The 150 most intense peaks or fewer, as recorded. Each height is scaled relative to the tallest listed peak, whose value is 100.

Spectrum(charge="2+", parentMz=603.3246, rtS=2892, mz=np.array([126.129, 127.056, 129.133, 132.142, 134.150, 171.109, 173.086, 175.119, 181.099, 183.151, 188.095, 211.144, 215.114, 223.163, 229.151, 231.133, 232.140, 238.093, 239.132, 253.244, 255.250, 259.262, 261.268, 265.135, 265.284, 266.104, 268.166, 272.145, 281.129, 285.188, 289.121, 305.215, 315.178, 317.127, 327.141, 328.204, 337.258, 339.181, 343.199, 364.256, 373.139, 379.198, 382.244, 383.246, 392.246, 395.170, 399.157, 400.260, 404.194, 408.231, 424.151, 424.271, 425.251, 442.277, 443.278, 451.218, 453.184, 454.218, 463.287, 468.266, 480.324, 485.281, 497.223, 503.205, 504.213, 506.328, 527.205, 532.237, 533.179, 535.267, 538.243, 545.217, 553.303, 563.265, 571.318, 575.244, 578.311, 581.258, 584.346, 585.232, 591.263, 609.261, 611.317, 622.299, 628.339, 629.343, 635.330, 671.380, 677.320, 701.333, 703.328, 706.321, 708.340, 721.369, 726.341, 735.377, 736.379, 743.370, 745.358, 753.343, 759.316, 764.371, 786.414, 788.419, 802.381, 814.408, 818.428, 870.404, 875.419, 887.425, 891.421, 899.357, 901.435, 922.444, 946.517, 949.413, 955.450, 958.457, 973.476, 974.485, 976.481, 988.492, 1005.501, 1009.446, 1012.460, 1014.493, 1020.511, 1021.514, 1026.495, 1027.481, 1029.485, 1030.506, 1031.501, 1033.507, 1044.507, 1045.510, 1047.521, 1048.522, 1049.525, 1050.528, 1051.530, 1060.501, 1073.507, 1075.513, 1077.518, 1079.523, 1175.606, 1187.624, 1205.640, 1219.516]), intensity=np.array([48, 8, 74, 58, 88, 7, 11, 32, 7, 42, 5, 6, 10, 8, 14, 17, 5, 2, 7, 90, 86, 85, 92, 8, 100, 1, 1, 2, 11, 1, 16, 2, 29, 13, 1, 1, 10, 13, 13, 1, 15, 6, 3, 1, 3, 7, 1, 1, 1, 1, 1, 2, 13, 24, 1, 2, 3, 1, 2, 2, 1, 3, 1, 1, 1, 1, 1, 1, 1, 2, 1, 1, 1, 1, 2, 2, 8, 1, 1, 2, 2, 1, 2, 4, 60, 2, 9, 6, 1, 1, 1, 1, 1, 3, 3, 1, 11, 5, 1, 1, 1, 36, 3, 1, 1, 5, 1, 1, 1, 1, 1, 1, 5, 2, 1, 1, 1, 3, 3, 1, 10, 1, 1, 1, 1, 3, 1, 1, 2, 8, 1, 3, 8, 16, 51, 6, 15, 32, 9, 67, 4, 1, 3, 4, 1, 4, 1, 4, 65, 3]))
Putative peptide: [TMTpro]-SADGEPLGR - 0.99
Mods: a TMTpro tag on the N-terminus
Elemental formula: C44[13C]7H85N13[15N]2O18
Error: -2.2 ppm
Bond coverage: 7 of 8
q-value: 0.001
Measured neutral mass: 1204.635 Da
Cleavage: one end was not made by the enzyme
Residues whose order the peaks leave open: P6-L7
What each peak is: 134.150 -> reporter, 129.133 -> reporter, 1205.640 -> prec, 628.339 -> y6, 132.142 -> reporter, 126.129 -> reporter, 764.371 -> b5, 175.119 -> y1, 442.277 -> y4, 425.251 -> y4-NH3, 736.379 -> a5, 215.114 -> y2-NH3, 635.330 -> b4, 578.311 -> b3, 814.408 -> y8, 743.370 -> y7, 232.140 -> y2, 392.246 -> b1, 726.341 -> y7-NH3, 629.343 -> y6 M+1, 463.287 -> b2, 305.215 -> tag ion, 571.318 -> y5, 611.317 -> y6-NH3, 443.278 -> y4 M+1, 364.256 -> a1, 553.303 -> y5-H2O

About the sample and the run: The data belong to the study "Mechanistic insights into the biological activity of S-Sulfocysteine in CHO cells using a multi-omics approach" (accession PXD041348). Organism: Cricetulus griseus. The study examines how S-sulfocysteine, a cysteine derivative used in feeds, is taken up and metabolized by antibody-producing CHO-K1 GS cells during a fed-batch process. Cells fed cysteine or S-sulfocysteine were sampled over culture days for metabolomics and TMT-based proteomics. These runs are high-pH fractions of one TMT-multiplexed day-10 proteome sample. The sample: run type: fraction series; strain: CHO-K1 GS; material: cells; extract: tryptic peptides, high pH reversed-phase fraction; fraction: fraction 1. Digested with trypsin. Run on timsTOF Pro.